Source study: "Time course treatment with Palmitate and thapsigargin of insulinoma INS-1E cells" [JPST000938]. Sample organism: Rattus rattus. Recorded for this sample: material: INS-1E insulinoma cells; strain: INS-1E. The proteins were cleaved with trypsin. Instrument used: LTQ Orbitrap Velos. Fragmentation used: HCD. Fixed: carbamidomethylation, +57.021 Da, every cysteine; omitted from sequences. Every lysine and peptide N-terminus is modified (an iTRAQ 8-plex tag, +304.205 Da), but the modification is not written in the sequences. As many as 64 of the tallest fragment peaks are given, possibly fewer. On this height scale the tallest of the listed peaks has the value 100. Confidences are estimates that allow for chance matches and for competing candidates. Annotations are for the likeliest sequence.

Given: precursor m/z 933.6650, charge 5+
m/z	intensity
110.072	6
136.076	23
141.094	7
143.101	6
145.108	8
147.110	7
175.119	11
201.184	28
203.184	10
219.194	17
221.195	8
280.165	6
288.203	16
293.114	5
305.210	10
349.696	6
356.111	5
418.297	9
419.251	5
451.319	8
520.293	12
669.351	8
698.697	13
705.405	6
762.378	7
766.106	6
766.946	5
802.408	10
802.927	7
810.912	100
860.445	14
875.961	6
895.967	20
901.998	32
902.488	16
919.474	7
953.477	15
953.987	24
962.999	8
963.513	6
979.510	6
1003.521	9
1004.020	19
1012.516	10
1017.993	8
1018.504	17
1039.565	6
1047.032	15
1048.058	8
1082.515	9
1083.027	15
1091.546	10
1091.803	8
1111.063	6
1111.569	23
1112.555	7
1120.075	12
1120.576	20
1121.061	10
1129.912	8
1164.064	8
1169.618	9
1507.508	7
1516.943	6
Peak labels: 175.12 = y1, 288.20 = y2, 762.38 = y13++, 810.91 = y14++, 860.45 = y15++, 895.97 = y16++, 953.48 = y17++, 1017.99 = y18++, 1082.52 = y19++, 1164.06 = y20++, 349.70 = b3++, 1039.57 = b6, 520.29 = b6++, 802.41 = b11++, 875.96 = b12++, 919.47 = b13++, 963.00 = b14++, 1012.52 = b15++, 1120.08 = b17++, 1169.62 = b18++, 953.99 = b14-H2O++, 1003.52 = b15-H2O++, 1004.02 = b15-NH3++, 1047.03 = b16-H2O++, 1111.06 = b17-H2O++, 1111.57 = b17-NH3++, 293.11 = YE internal, 110.07 = H immonium, 136.08 = Y immonium, 305.21 = tag ion, 963.51 = b14++ isotope, 1018.50 = y18++ isotope, 1083.03 = y19++ isotope, 1120.58 = b17++ isotope, 1121.06 = b17++ 2nd isotope
Candidate: HQQLLDLAQDHFSSVSQVYEEDAVPSITPCRFTGSEIR
Estimated probability: 90%
Molecular formula: C196[13C]7H315N56[15N]O67S; Monoisotopic mass: 4663.2920 Da; Mass error: -0.7 ppm; Intensity explained: 65%; Residues the ladder does not order: H1-Q3, L4-D6, L7-H11, S16-Q17, S26-E36